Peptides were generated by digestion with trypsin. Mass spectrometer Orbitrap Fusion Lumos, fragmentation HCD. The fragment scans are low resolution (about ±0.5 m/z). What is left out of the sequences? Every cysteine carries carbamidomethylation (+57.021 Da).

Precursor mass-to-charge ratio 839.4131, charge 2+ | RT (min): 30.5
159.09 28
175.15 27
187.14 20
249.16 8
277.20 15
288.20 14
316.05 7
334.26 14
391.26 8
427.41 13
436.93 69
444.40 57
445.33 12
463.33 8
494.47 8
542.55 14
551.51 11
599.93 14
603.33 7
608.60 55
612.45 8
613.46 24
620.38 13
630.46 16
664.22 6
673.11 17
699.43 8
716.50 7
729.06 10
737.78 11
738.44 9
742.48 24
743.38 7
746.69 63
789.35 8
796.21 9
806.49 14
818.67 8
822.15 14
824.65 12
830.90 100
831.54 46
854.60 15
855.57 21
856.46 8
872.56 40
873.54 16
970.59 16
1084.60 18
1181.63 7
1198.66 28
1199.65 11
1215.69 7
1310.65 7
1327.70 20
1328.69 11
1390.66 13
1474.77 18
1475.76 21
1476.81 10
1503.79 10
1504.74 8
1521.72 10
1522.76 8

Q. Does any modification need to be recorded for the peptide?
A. None.

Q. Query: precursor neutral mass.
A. 1676.812 Da, the result of (m/z minus 1.00728) times 2.

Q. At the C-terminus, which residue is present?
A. It is arginine (R).

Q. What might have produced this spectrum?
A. SVFENNDLEADRLR
ID confidence: 99%

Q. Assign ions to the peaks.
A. 159.09: a2+, 175.15: y1+, 187.14: b2+, 288.20: y2+, 334.26: b3+, 427.41: y3-NH3+, 436.93: y7++, 444.40: y3+, 463.33: b4+, 494.47: y8++, 551.51: y9++, 608.60: y10++, 612.45: y5-H2O+, 613.46: y5-NH3+, 630.46: y5+, 673.11: y11++, 742.48: y6-NH3+, 743.38: y6-NH3+ isotope, 746.69: y12++, 789.35: b7-NH3+, 796.21: y13++, 806.49: b7+, 854.60: y7-H2O+, 855.57: y7-NH3+, 856.46: y7-NH3+ isotope, 872.56: y7+, 873.54: y7+ isotope, 970.59: y8-NH3+, 1084.60: y9-NH3+, 1198.66: y10-NH3+, 1199.65: y10-NH3+ isotope, 1215.69: y10+, 1327.70: y11-NH3+, 1328.69: y11-NH3+ isotope, 1390.66: b12+, 1474.77: y12-NH3+, 1475.76: a13+, 1503.79: b13+, 1504.74: b13+ isotope

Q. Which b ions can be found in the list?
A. b2, b3, b4, b7, b12 and b13.

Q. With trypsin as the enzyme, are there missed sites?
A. 1 left uncut: after R12.

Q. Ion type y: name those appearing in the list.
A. y1, y2, y3, y5, y7, y8, y9, y10, y11, y12 and y13.